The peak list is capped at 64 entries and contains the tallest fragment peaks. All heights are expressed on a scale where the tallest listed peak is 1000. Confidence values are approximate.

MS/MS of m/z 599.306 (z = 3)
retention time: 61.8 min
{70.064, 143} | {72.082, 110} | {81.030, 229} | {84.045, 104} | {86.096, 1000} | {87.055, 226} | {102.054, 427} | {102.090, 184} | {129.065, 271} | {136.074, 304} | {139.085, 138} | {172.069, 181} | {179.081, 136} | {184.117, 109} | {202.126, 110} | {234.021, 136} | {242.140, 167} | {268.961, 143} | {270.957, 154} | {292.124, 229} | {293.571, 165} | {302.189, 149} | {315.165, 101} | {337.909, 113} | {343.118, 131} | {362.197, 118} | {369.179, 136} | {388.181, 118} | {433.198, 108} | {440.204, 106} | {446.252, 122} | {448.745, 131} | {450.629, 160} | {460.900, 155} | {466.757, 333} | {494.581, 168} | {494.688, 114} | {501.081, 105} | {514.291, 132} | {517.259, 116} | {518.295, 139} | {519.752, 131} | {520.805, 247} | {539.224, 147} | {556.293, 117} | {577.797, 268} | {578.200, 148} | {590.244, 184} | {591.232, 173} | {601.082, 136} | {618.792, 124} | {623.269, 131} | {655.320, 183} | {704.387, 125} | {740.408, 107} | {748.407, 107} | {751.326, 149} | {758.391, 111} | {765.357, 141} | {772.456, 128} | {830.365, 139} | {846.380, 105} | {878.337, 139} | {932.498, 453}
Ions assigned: no assignments
What it could be: not identified
Precursor neutral mass: 1794.896 Da

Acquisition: Organism: Haloferax mediterranei ATCC 33500. Sample conditions: strain: R-4 (ATCC 33500); material: membrane fraction (detergent micelles); genotype: wild type; treatment: anaerobic with 50 mM nitrate (denitrifying); time: 6 days anaerobic incubation; medium: 20% salt water with 0.5% yeast extract; extract: Triton X-100 solubilised membrane proteins; method: reversed-phase peptide LC, positive ESI QTOF, Auto MS/MS. Proteins were proteolysed with trypsin. Ion dissociation was performed by CID.